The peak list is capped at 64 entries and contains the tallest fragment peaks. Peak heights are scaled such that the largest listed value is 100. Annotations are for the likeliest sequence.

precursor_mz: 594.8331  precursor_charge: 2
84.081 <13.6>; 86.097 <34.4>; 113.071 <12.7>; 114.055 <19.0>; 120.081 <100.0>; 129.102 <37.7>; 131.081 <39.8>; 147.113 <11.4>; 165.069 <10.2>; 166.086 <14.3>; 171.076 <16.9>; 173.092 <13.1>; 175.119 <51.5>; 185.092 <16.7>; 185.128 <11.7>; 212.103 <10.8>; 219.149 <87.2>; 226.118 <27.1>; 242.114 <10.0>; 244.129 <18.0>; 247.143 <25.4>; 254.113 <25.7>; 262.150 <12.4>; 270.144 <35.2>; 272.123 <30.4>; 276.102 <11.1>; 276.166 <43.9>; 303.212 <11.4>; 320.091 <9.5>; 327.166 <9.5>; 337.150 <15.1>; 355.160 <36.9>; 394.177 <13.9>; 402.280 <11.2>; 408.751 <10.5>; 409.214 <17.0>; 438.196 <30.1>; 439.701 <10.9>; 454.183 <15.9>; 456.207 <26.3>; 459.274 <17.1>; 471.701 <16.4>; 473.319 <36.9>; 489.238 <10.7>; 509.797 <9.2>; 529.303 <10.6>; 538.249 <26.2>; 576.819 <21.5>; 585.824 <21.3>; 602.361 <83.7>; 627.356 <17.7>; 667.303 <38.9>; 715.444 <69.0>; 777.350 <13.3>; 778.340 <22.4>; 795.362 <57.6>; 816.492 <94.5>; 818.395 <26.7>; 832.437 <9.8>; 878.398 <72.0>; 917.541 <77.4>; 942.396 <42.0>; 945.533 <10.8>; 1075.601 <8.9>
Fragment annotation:
175.119 → y1 +R
303.212 → y2 +K
402.280 → y3 +V
473.319 → y4 +A
602.361 → y5 +E
715.444 → y6 +I
816.492 → y7 +T
408.751 → y7^2
917.541 → y8 +T
459.274 → y8^2
509.797 → y9^2 +T
1075.601 → y10 +G
114.055 → b1 +(ac)-A
171.076 → b2 +G
272.123 → b3 +T
529.303 → y10-18^2
254.113 → b3-18
355.160 → b4-18
456.207 → b5-18
244.129 → a3
585.824 → precursor-18^2
84.081 → immonium K-17
86.097 → immonium L/I
What it could be:
1. (ac)-AGTTTIEAVKR [confident]
Mods: acetylation on the N-terminus | Elemental formula: C50H89N15O18 | Share of listed intensity explained: 41% | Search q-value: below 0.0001 | Neutral mass: 1187.652 Da | Order not shown by the fragments: none
Likely interfering peptide: FVM(ox)QEEFSR, charge 2, m/z 594.77; its peaks: b2 247.143, y2 262.150, b3 394.177, y5 667.303, y6 795.362, y7 942.396

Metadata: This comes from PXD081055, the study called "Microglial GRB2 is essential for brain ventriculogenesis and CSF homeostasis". Source organism: Mus musculus. Recorded for this sample: material: whole brain; genotype: microglia-specific Grb2 knockout (Cx3cr1-Cre Grb2 fl/fl); health: hydrocephalus. For digestion, trypsin was used. Spectra were recorded on Q Exactive Plus using HCD fragmentation.